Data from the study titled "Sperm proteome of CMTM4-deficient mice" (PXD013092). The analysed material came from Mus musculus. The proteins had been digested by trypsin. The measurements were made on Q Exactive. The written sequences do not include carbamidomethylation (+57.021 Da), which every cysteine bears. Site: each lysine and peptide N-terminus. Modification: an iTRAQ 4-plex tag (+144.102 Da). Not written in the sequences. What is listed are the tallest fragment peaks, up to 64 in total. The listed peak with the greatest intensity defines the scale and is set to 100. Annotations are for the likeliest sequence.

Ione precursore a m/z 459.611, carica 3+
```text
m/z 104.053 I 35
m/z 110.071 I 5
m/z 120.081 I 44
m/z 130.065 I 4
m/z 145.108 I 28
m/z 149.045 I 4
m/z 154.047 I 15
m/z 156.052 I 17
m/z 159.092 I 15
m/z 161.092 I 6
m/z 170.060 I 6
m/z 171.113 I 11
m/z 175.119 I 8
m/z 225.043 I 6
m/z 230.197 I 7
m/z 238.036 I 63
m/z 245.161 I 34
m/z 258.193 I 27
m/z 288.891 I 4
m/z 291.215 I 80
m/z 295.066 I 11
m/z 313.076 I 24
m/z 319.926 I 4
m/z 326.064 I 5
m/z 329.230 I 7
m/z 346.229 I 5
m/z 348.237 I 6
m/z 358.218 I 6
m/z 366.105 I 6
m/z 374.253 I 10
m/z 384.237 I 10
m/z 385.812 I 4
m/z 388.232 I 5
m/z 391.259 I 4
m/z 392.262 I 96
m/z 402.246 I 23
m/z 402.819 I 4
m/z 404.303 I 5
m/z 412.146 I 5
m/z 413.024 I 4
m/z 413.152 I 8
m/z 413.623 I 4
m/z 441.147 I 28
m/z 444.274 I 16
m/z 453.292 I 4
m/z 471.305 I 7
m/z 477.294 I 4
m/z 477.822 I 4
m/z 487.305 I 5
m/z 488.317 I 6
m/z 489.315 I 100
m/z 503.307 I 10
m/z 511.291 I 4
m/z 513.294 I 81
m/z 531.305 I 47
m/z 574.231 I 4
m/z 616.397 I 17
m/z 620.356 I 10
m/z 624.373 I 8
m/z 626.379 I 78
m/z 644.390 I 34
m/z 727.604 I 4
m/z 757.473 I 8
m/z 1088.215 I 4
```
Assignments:
  291.215 y1
  392.262 y2
  489.315 y3
  245.161 y3²⁺
  620.356 y4
  258.193 b1
  444.274 b2
  531.305 b3
  644.390 b4
  757.473 b5
  374.253 y2-H2O
  471.305 y3-H2O
  358.218 y5-H2O²⁺
  513.294 b3-H2O
  626.379 b4-H2O
  230.197 a1
  503.307 a3
  616.397 a4
  104.053 imm. M
  159.092 imm. W
  145.108 cleaved tag
Top candidate: LWSLLMPTK, 0.99
Taxon: Mus musculus; Residues the ladder does not order: none